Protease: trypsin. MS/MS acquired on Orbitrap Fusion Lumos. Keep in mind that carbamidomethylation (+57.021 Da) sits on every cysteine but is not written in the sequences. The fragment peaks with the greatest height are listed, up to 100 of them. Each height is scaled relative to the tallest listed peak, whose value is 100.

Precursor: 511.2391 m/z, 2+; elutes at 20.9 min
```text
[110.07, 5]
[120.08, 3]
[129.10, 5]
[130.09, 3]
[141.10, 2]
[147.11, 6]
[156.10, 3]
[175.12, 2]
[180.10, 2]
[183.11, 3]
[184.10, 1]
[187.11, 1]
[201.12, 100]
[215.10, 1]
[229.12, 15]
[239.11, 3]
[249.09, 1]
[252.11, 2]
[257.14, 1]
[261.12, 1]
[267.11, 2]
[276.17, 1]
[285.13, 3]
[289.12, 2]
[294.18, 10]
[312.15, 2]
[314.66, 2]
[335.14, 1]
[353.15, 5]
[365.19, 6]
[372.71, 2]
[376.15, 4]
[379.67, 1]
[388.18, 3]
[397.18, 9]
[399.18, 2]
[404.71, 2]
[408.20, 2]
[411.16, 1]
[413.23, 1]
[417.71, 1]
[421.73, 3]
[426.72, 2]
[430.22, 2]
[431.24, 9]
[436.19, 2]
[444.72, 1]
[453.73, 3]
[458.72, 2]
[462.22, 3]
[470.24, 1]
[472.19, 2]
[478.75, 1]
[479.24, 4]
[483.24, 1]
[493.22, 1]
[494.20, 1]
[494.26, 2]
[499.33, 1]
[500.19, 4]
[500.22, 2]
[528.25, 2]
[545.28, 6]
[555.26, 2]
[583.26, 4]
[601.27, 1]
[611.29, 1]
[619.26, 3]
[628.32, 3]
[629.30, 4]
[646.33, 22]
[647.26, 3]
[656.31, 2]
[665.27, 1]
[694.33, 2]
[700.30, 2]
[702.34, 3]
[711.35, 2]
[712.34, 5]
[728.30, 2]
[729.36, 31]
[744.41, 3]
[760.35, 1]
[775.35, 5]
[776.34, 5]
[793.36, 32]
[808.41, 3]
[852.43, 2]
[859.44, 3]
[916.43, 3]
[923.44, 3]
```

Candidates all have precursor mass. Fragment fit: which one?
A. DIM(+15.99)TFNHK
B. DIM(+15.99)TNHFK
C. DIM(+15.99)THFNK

B (DIM(+15.99)TNHFK).

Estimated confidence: 0.99
Peak annotations: 147.11 y1+, 294.18 y2+, 431.24 y3+, 545.28 y4+, 646.33 y5+, 793.36 y6+, 397.18 y6++, 453.73 y7++, 229.12 b2+, 376.15 b3+, 728.30 b6+, 129.10 y1-H2O+, 130.09 y1-NH3+, 276.17 y2-H2O+, 413.23 y3-H2O+, 528.25 y4-NH3+, 628.32 y5-H2O+, 629.30 y5-NH3+, 314.66 y5-H2O++, 729.36 y6-CH4SO+, 775.35 y6-H2O+, 776.34 y6-NH3+, 365.19 y6-CH4SO++, 388.18 y6-H2O++, 421.73 y7-CH4SO++, 444.72 y7-H2O++, 312.15 b3-CH4SO+, 201.12 a2+, 700.30 a6+, 479.24 precursor-CH4SO++, 249.09 int(M(+15.99)T), 252.11 int(NH), 257.14 int(HF-CO), 261.12 int(IM(+15.99)), 285.13 int(HF), 335.14 int(TNH-H2O), 353.15 int(TNH), 399.18 int(NHF), 500.19 int(M(+15.99)TNH), 500.22 int(TNHF), 110.07 H immonium, 120.08 F immonium